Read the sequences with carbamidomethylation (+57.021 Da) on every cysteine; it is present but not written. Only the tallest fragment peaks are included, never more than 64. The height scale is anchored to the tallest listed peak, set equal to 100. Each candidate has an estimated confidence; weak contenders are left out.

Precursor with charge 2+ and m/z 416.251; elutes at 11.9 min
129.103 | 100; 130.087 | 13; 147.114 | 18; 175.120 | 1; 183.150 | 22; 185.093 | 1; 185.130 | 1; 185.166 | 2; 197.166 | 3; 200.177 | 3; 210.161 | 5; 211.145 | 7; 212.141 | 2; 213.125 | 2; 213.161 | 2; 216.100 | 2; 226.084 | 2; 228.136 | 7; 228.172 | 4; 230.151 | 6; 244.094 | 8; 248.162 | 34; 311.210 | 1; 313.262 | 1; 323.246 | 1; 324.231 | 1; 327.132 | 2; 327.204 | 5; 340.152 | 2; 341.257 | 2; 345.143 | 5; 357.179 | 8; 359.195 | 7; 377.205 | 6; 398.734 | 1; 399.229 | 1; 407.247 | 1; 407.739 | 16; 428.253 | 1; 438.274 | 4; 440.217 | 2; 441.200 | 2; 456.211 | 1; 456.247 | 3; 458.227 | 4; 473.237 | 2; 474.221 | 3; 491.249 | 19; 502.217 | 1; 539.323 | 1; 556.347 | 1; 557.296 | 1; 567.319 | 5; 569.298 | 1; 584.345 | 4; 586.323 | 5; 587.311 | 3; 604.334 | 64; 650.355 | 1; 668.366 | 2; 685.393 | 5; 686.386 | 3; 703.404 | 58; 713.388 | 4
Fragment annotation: {"y(1)": 147.11, "y(2)": 248.16, "y(3)": 377.21, "y(4)": 491.25, "y(5)": 604.33, "y(6)": 703.40, "b(2)": 228.17, "b(3)": 341.26, "b(5)": 584.35, "b(6)": 685.39, "y(1)-18": 129.10, "y(1)-17": 130.09, "y(2)-18": 230.15, "y(3)-18": 359.20, "y(4)-18": 473.24, "y(4)-17": 474.22, "y(5)-18": 586.32, "y(5)-17": 587.31, "b(2)-18": 210.16, "b(2)-17": 211.15, "b(3)-18": 323.25, "b(3)-17": 324.23, "b(4)-17": 438.27, "b(5)-17": 567.32, "b(6)-17": 668.37, "a(2)": 200.18, "a(3)": 313.26, "a(5)": 556.35, "precursor-18^2": 407.25, "precursor-17^2": 407.74, "int(VL-28)": 185.17, "int(VL)": 213.16, "int(NE-28)": 216.10, "int(NE-18)": 226.08, "int(LN)": 228.14, "int(NE)": 244.09, "int(NET-18)": 327.13, "int(VLN)": 327.20, "int(NET)": 345.14, "int(LNE)": 357.18, "int(VLNE)": 456.25, "int(LNET)": 458.23}
Peptide matches:
  KVLNETK, near certain, 99%
Chemical formula: C36H66N10O12
Bonds covered: 6 of 6
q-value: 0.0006
From protein: DnaJ homolog subfamily A member 2-like (LOC113501015, A0A7E5WAV9)
Taxon: Trichoplusia ni
Observed mass: 830.487 Da
Residues whose order the peaks leave open: none

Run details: Material from Trichoplusia ni was analysed. Conditions of this sample: strain: High Five cells; material: purified recombinant human UBR4/KCMF1/CALM1 complex with copurified insect proteins; extract: HisTrap affinity and size-exclusion purification. Digestion was done with trypsin. These are HCD spectra acquired on Orbitrap Exploris 480.